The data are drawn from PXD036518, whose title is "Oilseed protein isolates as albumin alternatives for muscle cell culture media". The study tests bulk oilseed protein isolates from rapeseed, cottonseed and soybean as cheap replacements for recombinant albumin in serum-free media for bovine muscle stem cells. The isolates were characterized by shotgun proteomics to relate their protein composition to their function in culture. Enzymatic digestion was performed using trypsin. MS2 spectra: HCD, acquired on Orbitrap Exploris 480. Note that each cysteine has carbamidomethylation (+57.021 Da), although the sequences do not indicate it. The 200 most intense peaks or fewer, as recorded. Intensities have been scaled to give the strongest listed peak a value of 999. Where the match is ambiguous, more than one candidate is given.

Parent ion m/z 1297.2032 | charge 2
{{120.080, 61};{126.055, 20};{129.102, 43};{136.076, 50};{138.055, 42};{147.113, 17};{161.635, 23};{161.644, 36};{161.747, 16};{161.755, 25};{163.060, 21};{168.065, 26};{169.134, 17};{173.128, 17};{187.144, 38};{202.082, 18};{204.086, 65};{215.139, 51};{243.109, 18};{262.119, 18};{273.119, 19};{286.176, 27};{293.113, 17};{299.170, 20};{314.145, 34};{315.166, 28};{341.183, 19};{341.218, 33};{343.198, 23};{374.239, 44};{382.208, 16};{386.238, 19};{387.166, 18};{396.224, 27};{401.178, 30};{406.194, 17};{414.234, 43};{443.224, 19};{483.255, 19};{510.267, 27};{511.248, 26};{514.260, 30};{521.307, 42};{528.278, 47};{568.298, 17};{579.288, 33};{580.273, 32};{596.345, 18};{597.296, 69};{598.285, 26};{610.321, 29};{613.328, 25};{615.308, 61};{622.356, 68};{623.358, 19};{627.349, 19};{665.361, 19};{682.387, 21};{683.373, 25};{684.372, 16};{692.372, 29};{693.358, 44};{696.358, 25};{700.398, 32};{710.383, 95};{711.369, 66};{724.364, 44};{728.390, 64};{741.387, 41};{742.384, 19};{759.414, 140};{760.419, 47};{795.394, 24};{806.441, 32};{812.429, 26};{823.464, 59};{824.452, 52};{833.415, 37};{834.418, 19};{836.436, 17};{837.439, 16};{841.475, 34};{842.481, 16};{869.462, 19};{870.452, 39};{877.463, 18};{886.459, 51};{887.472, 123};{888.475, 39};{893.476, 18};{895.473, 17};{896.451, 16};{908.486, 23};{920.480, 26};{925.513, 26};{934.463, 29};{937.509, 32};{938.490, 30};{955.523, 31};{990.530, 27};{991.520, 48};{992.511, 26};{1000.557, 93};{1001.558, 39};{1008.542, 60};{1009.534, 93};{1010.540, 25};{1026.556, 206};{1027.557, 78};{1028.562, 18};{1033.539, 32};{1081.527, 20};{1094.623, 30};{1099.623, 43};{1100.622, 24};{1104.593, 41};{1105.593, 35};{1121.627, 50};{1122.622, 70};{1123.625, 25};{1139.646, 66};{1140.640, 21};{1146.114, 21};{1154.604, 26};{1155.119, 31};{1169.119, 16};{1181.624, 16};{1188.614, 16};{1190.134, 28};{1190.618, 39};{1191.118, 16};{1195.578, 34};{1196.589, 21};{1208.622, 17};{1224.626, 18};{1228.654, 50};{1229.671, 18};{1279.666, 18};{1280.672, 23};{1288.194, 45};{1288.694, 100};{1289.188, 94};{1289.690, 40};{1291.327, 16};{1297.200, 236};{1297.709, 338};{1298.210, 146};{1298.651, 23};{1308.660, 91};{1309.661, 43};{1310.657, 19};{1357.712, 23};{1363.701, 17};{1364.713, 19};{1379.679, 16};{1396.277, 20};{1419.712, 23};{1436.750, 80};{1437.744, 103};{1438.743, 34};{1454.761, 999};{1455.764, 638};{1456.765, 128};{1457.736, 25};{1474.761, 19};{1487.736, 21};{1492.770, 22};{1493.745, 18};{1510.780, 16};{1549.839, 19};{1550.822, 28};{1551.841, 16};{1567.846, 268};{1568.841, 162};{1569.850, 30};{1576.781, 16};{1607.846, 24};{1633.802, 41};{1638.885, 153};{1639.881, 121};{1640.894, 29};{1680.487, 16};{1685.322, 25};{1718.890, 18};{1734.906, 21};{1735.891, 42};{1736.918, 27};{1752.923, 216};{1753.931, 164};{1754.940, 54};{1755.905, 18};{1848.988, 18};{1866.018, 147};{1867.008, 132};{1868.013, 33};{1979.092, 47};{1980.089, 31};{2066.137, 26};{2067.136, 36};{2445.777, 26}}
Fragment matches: 147.113 y1, 374.239 y3, 521.307 y4, 622.356 y5, 759.414 y6, 887.472 y7, 1000.557 y8, 1099.623 y9, 1357.712 y11, 1454.761 y12, 1567.846 y13, 1638.885 y14, 1752.923 y15, 1866.018 y16, 1979.092 y17, 2066.137 y18, 1190.134 y22++, 215.139 b2, 286.176 b3, 343.198 b4, 414.234 b5, 528.278 b6, 615.308 b7, 728.390 b8, 841.475 b9, 955.523 b10, 1026.556 b11, 1139.646 b12, 129.102 y1-H2O, 869.462 y7-H2O, 870.452 y7-NH3, 1436.750 y12-H2O, 1437.744 y12-NH3, 1549.839 y13-H2O, 1550.822 y13-NH3, 1734.906 y15-H2O, 1735.891 y15-NH3, 1848.988 y16-NH3, 1146.114 y21-NH3++, 1181.624 y22-NH3++, 396.224 b5-H2O, 510.267 b6-H2O, 511.248 b6-NH3, 597.296 b7-H2O, 598.285 b7-NH3, 710.383 b8-H2O, 711.369 b8-NH3, 823.464 b9-H2O, 824.452 b9-NH3, 937.509 b10-H2O, 938.490 b10-NH3, 1008.542 b11-H2O, 1009.534 b11-NH3, 1121.627 b12-H2O, 1122.622 b12-NH3, 187.144 a2, 386.238 a5, 700.398 a8, 1288.194 precursor-H2O++, 1288.694 precursor-NH3++, 1297.200 precursor++, 202.082 int(NS), 243.109 int(GAN), 262.119 int(FN), 273.119 int(ANS), 299.170 int(LNA), 314.145 int(AGAN), 315.166 int(NSL), 341.218 int(LLN), 568.298 int(PEEVI), 696.358 int(PEEVIQ), 120.080 Imm-F, 623.358 y5 13C, 760.419 y6 13C, 842.481 b9 13C, 888.475 y7 13C, 1001.558 y8 13C, 1010.540 b11-NH3 13C, 1027.557 b11 13C, 1028.562 b11 13C2, 1100.622 y9 13C, 1123.625 b12-NH3 13C, 1140.640 b12 13C, 1289.188 precursor-NH3++ 13C, 1289.690 precursor-NH3++ 13C2, 1297.709 precursor++ 13C, 1298.210 precursor++ 13C2, 1438.743 y12-NH3 13C, 1455.764 y12 13C, 1456.765 y12 13C2, 1568.841 y13 13C, 1569.850 y13 13C2, 1639.881 y14 13C, 1640.894 y14 13C2, 1753.931 y15 13C, 1754.940 y15 13C2, 1867.008 y16 13C, 1868.013 y16 13C2, 1980.089 y17 13C, 2067.136 y18 13C
First choice: TLAGANSLLNALPEEVIQHTFNLK [99%]
Mods: none
Formula: C116H189N31O36
Error: +0.3 ppm
Source protein: Glycinin G1 (GY1, P04776)
Position in protein: 444-467
Taxon: Glycine max
Neutral mass: 2592.392 Da
Cleavage: one end was not made by the enzyme
Order taken from the database: T1-L2, N22-L23